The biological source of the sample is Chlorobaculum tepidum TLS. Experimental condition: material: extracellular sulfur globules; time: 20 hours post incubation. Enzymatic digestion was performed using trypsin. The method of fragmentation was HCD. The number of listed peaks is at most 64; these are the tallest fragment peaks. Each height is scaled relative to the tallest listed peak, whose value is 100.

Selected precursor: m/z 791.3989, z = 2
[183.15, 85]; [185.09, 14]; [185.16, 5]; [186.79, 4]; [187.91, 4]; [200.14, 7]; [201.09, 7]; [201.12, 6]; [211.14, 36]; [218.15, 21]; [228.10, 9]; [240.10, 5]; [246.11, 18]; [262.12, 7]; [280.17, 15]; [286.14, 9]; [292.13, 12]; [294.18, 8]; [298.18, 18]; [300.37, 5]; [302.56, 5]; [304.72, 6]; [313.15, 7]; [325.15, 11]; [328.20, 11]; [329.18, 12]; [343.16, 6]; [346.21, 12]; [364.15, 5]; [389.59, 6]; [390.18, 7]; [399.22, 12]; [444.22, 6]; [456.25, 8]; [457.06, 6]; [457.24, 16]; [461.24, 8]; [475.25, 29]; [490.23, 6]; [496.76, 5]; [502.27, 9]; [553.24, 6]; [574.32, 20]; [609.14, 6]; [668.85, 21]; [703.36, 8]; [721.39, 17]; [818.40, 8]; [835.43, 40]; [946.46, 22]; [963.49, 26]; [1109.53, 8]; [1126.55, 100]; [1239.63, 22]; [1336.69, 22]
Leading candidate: SASPIYQNFVEQAK (confidence 99%)
Mods: none; Error: -0.1 ppm; Share of listed intensity explained: 86%; Bond coverage: 10 of 13; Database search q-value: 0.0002; From protein: site-specific DNA-methyltransferase (adenine-specific) (CT1160, Q8KD94); Taxon: Chlorobaculum tepidum
Assigned peaks: 1126.55 [y9], 183.15 [int(PI-CO)], 835.43 [y7], 211.14 [int(PI)], 475.25 [y4], 963.49 [y8], 1336.69 [y11], 946.46 [y8-NH3], 1239.63 [y10], 668.85 [y11++], 218.15 [y2], 574.32 [y5], 246.11 [b3], 298.18 [int(SPI)], 721.39 [y6], 457.24 [y4-H2O], 280.17 [int(SPI-H2O)], 185.09 [int(SP)], 292.13 [int(YQ)], 346.21 [y3], 329.18 [y3-NH3], 328.20 [y3-H2O], 325.15 [b4-H2O], 502.27 [int(PIYQ)], 228.10 [b3-H2O], 1109.53 [y9-NH3], 818.40 [y7-NH3], 461.24 [int(SPIY)], 456.25 [b5], 703.36 [y12-H2O++], 390.18 [int(QNF)], 262.12 [int(NF)], 200.14 [y2-H2O], 490.23 [int(NFVE)], 553.24 [int(YQNF)], 343.16 [b4], 201.12 [y2-NH3]